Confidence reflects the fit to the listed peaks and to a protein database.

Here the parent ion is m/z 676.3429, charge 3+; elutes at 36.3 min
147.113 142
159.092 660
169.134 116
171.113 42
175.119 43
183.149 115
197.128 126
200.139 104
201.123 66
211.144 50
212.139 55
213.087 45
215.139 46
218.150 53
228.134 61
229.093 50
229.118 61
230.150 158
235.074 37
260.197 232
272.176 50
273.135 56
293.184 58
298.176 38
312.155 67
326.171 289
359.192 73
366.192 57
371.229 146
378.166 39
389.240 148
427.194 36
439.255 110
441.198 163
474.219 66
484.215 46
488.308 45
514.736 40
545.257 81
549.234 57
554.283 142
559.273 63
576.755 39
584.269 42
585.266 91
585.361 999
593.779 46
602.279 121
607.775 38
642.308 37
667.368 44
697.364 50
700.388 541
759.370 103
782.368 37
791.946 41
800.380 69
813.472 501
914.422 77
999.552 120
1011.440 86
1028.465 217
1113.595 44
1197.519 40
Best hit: TKEDAGPTNNWIDPVELK [confident]
Error: +3.0 ppm
Backbone bonds with an ion: 15 of 17
Protein match: Phosphoenolpyruvate carboxykinase [GTP] (pckG, A3DJE3)
Position in protein: 85-102
Precursor neutral mass: 2026.007 Da
Labelled peaks:
- y1, 147.113
- y2, 260.197
- y3, 389.240
- y4, 488.308
- y5, 585.361
- y5^2+, 293.184
- y6, 700.388
- y7, 813.472
- y8, 999.552
- y9, 1113.595
- b2, 230.150
- b3, 359.192
- b4, 474.219
- b5, 545.257
- b5^2+, 273.135
- b6, 602.279
- b8, 800.380
- b9, 914.422
- b10, 1028.465
- b10^2+, 514.736
- b11^2+, 607.775
- y3-H2O, 371.229
- b2-H2O, 212.139
- b6-H2O, 584.269
- b8-H2O, 782.368
- b10-NH3, 1011.440
- b11-NH3, 1197.519
- int PV-CO, 169.134
- int PV, 197.128
- int ID-CO, 201.123
- int DP, 213.087
- int NN, 229.093
- int ID, 229.118
- int DPV, 312.155
- int IDP, 326.171
- int PTNN, 427.194
- int PVEL, 439.255
- int DPVE, 441.198
- W immonium, 159.092

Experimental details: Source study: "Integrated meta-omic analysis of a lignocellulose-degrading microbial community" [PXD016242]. Sample details: organism: SEM1b microbial consortium (Ruminiclostridium thermocellum, Coprothermobacter proteolyticus, Methanothermobacter thermautotrophicus and others); material: cells from culture; medium: spruce cellulose medium; time: 23 h. Digest: trypsin. Instrument: Q Exactive; fragmentation: HCD.